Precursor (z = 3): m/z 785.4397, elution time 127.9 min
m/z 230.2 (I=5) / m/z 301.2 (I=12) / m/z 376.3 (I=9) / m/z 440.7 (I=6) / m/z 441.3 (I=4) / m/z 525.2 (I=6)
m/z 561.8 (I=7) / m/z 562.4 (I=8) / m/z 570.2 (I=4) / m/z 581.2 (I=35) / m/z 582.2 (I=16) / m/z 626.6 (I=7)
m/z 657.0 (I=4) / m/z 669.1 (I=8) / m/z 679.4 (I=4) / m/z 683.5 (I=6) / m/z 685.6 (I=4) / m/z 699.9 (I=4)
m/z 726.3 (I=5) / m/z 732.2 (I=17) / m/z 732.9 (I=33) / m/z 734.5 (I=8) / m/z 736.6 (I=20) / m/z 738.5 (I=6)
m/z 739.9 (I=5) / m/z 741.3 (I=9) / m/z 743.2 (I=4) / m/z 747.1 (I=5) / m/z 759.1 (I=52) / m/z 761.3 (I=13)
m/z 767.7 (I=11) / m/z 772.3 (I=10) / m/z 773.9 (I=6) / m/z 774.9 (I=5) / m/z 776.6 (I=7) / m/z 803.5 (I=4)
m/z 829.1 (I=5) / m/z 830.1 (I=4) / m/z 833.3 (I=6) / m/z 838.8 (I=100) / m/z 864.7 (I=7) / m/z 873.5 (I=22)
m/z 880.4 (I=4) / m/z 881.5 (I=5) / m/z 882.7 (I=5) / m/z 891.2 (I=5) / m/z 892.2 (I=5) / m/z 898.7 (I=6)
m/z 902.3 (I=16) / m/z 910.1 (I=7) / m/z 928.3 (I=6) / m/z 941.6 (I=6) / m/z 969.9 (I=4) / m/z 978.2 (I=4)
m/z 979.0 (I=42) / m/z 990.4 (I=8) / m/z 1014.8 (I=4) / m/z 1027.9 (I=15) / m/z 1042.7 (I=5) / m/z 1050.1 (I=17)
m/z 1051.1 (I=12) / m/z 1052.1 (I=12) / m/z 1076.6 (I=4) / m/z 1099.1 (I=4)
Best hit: [TMT6plex]-APNS[Phospho]PDVLEIEFK[TMT6plex]K[TMT6plex] - secure
Elemental formula: C96[13C]12H176N20[15N]3O32P | Precursor error: +3.0 ppm | Cleavages seen: 5 of 13 | Precursor neutral mass: 2353.297 Da | Order not fixed by the main ion series: N3-S4, P5-D6, V7-K13
Explained peaks: y1 at 376.3 | y8 2+ at 732.9 | y10 2+ at 838.8 | y12 2+ at 979.0 | y13 2+ at 1027.9 | b1 at 301.2 | b4 at 679.4 | b6 at 891.2 | b4-H3PO4 at 581.2 | b7 or b13 2+ at 990.4 | b4-H3PO4 M+1 at 582.2

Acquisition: Sample origin: Mus musculus. Conditions of this sample: strain: Collaborative Cross strains (mixed in multiplex); material: liver; treatment: fasted 6 hours; extract: Fe-NTA phosphopeptide enrichment; multiplexed samples: male and female mice of 58 Collaborative Cross strains plus pooled reference. Protease used: trypsin. Peptides were fragmented with CID. MS2 resolution: low (0.5 m/z tolerance).